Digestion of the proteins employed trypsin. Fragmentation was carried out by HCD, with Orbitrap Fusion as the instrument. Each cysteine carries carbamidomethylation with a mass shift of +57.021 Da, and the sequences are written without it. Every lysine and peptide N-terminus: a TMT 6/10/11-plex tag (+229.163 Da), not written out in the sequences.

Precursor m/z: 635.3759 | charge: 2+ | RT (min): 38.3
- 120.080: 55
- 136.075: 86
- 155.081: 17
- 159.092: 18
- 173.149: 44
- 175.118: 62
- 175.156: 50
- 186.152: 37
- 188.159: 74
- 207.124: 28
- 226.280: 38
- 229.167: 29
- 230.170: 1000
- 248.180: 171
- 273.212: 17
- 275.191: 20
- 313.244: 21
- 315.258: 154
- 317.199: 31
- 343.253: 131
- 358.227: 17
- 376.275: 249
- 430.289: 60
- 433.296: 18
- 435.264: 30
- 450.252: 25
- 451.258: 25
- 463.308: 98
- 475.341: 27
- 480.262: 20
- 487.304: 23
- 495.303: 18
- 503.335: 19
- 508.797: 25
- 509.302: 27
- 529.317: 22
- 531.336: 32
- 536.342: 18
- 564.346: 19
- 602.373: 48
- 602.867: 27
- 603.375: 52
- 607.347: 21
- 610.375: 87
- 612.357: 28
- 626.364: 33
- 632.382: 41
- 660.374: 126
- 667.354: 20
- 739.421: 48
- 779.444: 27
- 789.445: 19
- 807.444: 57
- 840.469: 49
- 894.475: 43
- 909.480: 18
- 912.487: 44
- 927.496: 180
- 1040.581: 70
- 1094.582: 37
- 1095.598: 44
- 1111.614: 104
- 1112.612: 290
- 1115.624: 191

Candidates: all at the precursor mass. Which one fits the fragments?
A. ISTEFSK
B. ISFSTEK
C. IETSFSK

ISTEFSK, listed as A. Per candidate, the matched b and y ions number 12 for A, 6 for B and 8 for C.

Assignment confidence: 99%
Marked peaks: 376.275 y1 | 463.308 y2 | 610.375 y3 | 739.421 y4 | 840.469 y5 | 927.496 y6 | 343.253 b1 | 430.289 b2 | 531.336 b3 | 660.374 b4 | 807.444 b5 | 894.475 b6 | 909.480 y6-H2O | 315.258 a1 | 503.335 a3 | 632.382 a4 | 779.444 a5 | 626.364 parent-H2O(2+) | 120.080 immonium F | 230.170 cleaved tag